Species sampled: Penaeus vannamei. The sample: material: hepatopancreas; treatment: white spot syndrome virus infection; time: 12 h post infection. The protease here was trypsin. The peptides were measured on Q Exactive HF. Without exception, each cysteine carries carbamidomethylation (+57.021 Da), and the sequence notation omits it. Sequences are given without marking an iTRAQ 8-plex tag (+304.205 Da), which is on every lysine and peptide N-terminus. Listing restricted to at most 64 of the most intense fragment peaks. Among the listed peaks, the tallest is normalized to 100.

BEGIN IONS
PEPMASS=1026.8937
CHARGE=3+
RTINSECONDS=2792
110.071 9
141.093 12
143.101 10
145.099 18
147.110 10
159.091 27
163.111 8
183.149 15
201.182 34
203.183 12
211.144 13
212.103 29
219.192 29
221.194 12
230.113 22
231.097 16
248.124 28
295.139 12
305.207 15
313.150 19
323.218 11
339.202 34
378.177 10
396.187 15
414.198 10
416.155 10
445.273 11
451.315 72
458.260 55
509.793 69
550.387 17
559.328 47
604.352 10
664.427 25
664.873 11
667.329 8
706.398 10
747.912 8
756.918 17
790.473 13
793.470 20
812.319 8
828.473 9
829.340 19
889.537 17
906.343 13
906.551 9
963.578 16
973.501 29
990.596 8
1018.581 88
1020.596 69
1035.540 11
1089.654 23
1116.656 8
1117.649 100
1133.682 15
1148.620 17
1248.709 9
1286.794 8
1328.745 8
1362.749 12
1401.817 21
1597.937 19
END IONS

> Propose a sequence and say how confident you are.
1. RETVVEVPNTTWNDIGGLENVK, very strong, 99%

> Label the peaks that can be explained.
159.091 is immonium W; 212.103 is int. PN; 231.097 is int. ET; 295.139 is int. PNT-H2O; 313.150 is int. PNT; 414.198 is int. PNTT; 416.155 is int. WND; 445.273 is b5²⁺; 451.315 is y1; 509.793 is b6²⁺; 550.387 is y2; 559.328 is b7²⁺; 664.427 is y3; 664.873 is b9²⁺; 706.398 is b10-H2O²⁺; 756.918 is b11-H2O²⁺; 790.473 is b4; 793.470 is y4; 889.537 is b5; 906.551 is y5; 963.578 is y6; 973.501 is b14²⁺; 1018.581 is b6; 1020.596 is y7; 1089.654 is a7; 1116.656 is y8-NH3; 1117.649 is b7; 1133.682 is y8; 1248.709 is y9; 1328.745 is b9; 1362.749 is y10

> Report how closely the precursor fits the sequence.
m/z (calc) = 1026.8942; error = -0.5 ppm.

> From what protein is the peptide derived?
vesicle-fusing ATPase (C7M84_002897, A0A423TPP0), residues 460 to 481.

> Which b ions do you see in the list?
b4, b5, b6, b7, b9 and b14.